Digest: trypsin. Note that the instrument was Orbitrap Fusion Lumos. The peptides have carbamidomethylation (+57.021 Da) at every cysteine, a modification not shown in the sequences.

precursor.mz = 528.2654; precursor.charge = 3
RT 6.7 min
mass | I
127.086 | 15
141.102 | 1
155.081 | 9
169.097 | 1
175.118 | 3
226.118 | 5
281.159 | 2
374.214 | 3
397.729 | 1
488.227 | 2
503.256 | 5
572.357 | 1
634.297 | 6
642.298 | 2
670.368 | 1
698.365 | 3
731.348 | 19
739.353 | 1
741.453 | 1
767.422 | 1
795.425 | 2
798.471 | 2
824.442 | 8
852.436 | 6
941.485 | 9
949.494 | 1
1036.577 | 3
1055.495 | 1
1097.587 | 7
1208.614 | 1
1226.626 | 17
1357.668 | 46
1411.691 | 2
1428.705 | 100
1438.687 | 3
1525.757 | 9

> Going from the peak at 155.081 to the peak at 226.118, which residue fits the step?
A difference of 71.037 is observed; it matches alanine (A), residue mass 71.037.

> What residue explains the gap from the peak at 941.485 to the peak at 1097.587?
The gap comes to 156.102. The residue that fits is arginine (R), residue mass 156.101.

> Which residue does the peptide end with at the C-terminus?
Arginine, symbol R.

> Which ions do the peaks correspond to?
1428.705 → y12
1357.668 → y11
731.348 → y6
1226.626 → y10
127.086 → a2
941.485 → y8
155.081 → b2
1525.757 → y13
824.442 → a8
1097.587 → y9
634.297 → y5
852.436 → b8
503.256 → y4
226.118 → b3
175.118 → y1
374.214 → y3
488.227 → internal-AMER
642.298 → b6
169.097 → internal-PA
141.102 → internal-PA-CO
1208.614 → y10-H2O
739.353 → b7
949.494 → b9

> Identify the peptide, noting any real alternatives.
GPAMERPLPMEQAR
Confidence: 99%

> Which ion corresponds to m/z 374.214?
The peak at m/z 374.214 is y3: the last 3 residues (QAR), charge 1+.

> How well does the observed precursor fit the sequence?
m/z calculated: 528.2658. Resulting error: -0.8 ppm.

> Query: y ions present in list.
y1, y3, y4, y5, y6, y8, y9, y10, y11, y12 and y13.

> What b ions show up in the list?
b2, b3, b6, b7, b8 and b9.